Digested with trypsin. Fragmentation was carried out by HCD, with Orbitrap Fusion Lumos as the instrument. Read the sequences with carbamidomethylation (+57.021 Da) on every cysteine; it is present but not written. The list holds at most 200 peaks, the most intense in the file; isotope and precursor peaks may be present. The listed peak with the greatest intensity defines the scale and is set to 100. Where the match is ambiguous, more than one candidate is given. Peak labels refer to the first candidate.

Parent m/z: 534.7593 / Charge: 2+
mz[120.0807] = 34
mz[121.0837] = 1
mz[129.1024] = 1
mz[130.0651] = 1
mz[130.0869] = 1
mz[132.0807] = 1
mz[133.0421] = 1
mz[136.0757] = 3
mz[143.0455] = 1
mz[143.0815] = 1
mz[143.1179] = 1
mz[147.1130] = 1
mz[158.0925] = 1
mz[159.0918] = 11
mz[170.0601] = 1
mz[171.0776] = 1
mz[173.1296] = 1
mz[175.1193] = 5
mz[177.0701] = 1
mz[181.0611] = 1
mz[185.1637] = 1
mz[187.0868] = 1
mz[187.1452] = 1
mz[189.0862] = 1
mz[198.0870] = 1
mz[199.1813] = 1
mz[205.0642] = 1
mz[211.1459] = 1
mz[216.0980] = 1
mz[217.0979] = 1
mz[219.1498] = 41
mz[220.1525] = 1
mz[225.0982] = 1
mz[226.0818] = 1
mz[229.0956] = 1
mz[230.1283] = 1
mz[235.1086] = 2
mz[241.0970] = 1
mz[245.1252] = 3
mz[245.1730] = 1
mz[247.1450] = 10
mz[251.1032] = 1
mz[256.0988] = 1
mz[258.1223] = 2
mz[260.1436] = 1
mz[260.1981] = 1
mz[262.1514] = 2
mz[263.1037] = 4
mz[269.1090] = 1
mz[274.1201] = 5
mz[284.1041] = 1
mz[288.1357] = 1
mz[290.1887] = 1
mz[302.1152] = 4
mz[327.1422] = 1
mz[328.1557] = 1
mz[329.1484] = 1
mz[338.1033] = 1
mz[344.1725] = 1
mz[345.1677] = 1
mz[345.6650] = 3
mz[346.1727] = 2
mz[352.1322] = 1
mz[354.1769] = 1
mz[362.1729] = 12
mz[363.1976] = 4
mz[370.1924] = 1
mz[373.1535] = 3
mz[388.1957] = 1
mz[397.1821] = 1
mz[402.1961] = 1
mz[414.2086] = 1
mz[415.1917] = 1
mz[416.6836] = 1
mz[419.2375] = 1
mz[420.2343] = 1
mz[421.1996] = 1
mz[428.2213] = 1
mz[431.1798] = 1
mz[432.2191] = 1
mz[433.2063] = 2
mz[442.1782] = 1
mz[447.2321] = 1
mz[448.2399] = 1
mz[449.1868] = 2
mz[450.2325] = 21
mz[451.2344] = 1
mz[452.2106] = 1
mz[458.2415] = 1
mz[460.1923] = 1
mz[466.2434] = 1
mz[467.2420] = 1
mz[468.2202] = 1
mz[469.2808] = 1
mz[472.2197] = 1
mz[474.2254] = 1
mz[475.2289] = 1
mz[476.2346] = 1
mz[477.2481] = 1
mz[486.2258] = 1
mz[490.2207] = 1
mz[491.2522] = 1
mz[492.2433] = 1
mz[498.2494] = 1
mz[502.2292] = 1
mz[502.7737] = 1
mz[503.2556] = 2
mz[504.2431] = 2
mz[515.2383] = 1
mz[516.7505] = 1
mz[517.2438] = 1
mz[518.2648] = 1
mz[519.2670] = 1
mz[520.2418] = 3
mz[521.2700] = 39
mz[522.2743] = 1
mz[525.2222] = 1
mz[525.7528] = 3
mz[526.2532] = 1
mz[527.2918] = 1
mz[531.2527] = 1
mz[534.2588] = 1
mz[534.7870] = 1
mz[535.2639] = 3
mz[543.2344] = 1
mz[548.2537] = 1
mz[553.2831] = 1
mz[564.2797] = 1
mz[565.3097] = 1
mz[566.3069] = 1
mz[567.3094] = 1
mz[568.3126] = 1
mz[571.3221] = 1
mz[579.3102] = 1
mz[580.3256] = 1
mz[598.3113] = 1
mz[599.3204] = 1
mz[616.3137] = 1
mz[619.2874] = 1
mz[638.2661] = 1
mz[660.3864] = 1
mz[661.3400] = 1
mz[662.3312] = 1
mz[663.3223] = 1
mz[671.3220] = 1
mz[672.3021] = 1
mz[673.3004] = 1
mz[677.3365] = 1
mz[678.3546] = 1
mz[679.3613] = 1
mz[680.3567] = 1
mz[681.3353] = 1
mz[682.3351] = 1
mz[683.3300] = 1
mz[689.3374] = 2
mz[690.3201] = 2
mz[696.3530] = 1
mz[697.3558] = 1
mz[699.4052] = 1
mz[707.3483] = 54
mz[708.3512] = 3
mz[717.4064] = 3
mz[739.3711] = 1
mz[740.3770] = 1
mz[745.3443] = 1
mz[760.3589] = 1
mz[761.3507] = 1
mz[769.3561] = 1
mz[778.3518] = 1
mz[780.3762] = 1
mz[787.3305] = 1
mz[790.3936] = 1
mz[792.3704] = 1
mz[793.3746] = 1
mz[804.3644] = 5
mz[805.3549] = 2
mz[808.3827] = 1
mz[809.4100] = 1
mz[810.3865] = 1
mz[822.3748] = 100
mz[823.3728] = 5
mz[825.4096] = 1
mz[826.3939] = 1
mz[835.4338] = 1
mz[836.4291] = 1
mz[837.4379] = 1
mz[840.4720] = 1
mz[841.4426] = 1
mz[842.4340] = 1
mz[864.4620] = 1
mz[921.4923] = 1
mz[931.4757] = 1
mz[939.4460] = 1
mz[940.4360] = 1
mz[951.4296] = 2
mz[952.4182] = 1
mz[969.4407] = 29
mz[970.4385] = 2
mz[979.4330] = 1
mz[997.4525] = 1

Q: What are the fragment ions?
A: 120.08 -> immonium F | 121.08 -> immonium F 13C | 158.09 -> y1-NH3 | 159.09 -> immonium W | 171.08 -> int. ST-H2O | 175.12 -> y1 | 189.09 -> int. ST | 219.15 -> a2 | 220.15 -> a2 13C | 230.13 -> int. WA-CO | 235.11 -> int. FD-CO | 245.13 -> y2-NH3 | 247.15 -> b2 | 258.12 -> int. WA | 262.15 -> y2 | 263.10 -> int. FD | 274.12 -> int. DW-CO | 302.12 -> int. DW | 345.17 -> y6-H2O++ | 345.67 -> y6-NH3++ | 346.17 -> y3-NH3 | 354.18 -> y6++ | 362.17 -> b3 | 363.20 -> y3 | 373.15 -> int. DWA | 432.22 -> y4-H2O | 433.21 -> y4-NH3 | 450.23 -> y4 | 451.23 -> y4 13C | 503.26 -> y5-H2O | 504.24 -> y5-NH3 | 521.27 -> y5 | 522.27 -> y5 13C | 525.75 -> precursor-H2O++ | 526.25 -> precursor-H2O++ 13C | 548.25 -> b4 | 619.29 -> b5 | 689.34 -> y6-H2O | 690.32 -> y6-NH3 | 707.35 -> y6 | 708.35 -> y6 13C | 804.36 -> y7-H2O | 805.35 -> y7-NH3 | 822.37 -> y7 | 823.37 -> y7 13C | 951.43 -> y8-H2O | 952.42 -> y8-NH3 | 969.44 -> y8 | 970.44 -> y8 13C

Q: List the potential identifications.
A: VFDWASTSR (prob. 99%)